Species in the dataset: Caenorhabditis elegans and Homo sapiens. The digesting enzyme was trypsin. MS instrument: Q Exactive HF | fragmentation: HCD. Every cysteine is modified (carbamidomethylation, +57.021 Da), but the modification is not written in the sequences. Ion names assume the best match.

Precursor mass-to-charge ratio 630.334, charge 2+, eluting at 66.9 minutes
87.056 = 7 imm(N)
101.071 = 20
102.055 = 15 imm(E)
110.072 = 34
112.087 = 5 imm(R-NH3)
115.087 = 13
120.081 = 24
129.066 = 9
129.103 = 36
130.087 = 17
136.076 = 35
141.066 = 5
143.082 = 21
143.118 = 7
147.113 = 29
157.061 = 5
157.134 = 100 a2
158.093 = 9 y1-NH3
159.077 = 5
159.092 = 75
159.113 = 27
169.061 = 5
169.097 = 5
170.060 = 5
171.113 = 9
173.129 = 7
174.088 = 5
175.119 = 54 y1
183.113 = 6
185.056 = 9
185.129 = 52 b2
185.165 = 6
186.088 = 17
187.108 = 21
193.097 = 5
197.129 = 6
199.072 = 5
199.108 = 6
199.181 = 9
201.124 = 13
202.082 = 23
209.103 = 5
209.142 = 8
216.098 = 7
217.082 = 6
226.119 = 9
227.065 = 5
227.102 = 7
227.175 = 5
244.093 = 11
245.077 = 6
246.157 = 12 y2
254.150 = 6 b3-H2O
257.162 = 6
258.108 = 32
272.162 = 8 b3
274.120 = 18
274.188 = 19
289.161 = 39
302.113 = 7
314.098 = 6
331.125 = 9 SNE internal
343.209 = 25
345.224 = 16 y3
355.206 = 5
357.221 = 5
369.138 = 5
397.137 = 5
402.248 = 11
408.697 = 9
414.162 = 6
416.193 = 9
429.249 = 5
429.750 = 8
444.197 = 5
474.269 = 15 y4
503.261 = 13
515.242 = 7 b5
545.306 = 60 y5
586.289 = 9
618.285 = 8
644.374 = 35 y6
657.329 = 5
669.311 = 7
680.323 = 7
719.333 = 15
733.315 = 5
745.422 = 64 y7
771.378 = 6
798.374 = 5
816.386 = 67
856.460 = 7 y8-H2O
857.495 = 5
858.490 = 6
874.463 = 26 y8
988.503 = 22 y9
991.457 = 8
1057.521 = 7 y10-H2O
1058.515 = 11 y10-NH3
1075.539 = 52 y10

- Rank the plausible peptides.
  * ALSNETVAEVAR, probability 99%

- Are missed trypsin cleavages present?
  None present.

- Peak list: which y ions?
  y1, y2, y3, y4, y5, y6, y7, y8, y9 and y10.

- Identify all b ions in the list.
  b2, b3 and b5.

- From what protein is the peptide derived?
  Proteasomal ubiquitin receptor ADRM1 homolog (rpn-13, Q09289, Caenorhabditis elegans), residues 251 to 262.